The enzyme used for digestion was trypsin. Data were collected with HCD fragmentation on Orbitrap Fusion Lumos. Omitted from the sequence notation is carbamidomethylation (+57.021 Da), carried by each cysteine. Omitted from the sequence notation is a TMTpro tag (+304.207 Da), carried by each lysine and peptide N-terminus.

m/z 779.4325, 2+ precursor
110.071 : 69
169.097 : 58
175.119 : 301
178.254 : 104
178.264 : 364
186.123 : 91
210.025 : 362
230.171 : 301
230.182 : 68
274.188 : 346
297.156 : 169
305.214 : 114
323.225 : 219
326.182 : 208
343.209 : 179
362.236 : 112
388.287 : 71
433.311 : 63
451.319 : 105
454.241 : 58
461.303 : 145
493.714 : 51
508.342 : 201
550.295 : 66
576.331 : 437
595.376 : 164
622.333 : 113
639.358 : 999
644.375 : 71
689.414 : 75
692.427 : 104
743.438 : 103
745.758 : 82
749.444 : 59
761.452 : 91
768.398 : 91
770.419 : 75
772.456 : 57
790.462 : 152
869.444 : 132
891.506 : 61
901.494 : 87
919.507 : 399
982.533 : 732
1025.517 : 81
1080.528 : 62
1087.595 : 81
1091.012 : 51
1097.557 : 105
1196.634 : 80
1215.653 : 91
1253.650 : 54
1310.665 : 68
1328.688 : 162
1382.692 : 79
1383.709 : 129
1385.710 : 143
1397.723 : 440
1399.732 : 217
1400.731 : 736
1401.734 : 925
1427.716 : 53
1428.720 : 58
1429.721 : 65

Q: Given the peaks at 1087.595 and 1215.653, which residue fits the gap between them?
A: Peak-to-peak difference 128.058; matches glutamine (Q), residue mass 128.059.

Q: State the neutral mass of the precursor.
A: The calculation (m/z − 1.00728) × 2 returns 1556.850 Da.

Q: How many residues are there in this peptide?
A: It has 12 residues.

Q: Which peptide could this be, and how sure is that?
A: GVDLTEPAQPAR, 99%

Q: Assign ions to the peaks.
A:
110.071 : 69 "none"
169.097 : 58 "PA internal"
175.119 : 301 "y1"
178.254 : 104 "none"
178.264 : 364 "none"
186.123 : 91 "none"
210.025 : 362 "none"
230.171 : 301 "none"
230.182 : 68 "none"
274.188 : 346 "none"
297.156 : 169 "PAQ internal"
305.214 : 114 "intact tag"
323.225 : 219 "none"
326.182 : 208 "y3-NH3"
343.209 : 179 "y3"
362.236 : 112 "b1"
388.287 : 71 "none"
433.311 : 63 "a2"
451.319 : 105 "none"
454.241 : 58 "y4-NH3"
461.303 : 145 "b2"
493.714 : 51 "none"
508.342 : 201 "none"
550.295 : 66 "none"
576.331 : 437 "b3"
595.376 : 164 "none"
622.333 : 113 "y6-NH3"
639.358 : 999 "y6"
644.375 : 71 "none"
689.414 : 75 "b4"
692.427 : 104 "none"
743.438 : 103 "none"
745.758 : 82 "none"
749.444 : 59 "none"
761.452 : 91 "none"
768.398 : 91 "y7"
770.419 : 75 "prec-H2O++"
772.456 : 57 "b5-H2O"
790.462 : 152 "b5"
869.444 : 132 "y8"
891.506 : 61 "a6"
901.494 : 87 "b6-H2O"
919.507 : 399 "b6"
982.533 : 732 "y9"
1025.517 : 81 "none"
1080.528 : 62 "y10-NH3"
1087.595 : 81 "b8"
1091.012 : 51 "none"
1097.557 : 105 "y10"
1196.634 : 80 "y11"
1215.653 : 91 "b9"
1253.650 : 54 "none"
1310.665 : 68 "none"
1328.688 : 162 "none"
1382.692 : 79 "none"
1383.709 : 129 "none"
1385.710 : 143 "none"
1397.723 : 440 "none"
1399.732 : 217 "none"
1400.731 : 736 "none"
1401.734 : 925 "none"
1427.716 : 53 "none"
1428.720 : 58 "none"
1429.721 : 65 "none"

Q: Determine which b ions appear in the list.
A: b1, b2, b3, b4, b5, b6, b8 and b9.

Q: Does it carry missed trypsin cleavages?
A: No missed sites.

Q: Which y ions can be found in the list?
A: y1, y3, y6, y7, y8, y9, y10 and y11.